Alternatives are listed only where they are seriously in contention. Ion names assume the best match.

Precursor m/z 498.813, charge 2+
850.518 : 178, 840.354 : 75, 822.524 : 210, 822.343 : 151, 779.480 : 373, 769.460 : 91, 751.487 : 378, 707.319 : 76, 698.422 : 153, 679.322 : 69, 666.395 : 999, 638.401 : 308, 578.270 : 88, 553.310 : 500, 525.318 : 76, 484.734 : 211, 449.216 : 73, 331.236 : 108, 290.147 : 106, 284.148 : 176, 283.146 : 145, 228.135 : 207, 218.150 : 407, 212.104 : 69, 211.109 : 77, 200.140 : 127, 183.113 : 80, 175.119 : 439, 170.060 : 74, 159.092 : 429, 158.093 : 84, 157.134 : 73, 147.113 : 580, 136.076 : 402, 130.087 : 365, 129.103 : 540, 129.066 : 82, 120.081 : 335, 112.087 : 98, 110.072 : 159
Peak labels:
mz,ion
112.09,imm R-NH3
129.10,y(1)-H2O
130.09,y(1)-NH3
147.11,y(1)
200.14,y(2)-H2O
218.15,y(2)
331.24,y(3)
525.32,a(5)
553.31,b(5)
638.40,a(6)
666.40,b(6)
751.49,a(7)
779.48,b(7)
822.52,a(8)
850.52,b(8)
Possible peptides:
#1 RDLPALLAK, secure
PTMs: none; Molecular formula: C45H81N13O12; Calculated monoisotopic mass: 995.6128 Da; Matched intensity: 57%; Order not shown by the fragments: R1-A5

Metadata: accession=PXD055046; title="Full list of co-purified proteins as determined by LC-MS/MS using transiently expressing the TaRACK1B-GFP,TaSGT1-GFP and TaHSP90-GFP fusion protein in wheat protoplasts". Taxonomy: Triticum aestivum. Experimental condition: material: protoplasts; genotype: transient expression of TaSGT1-GFP; treatment: bait TaSGT1-GFP; time: 16 h after transfection; extract: immunoprecipitation eluate. Protein cleavage by trypsin. Ion dissociation was performed by HCD.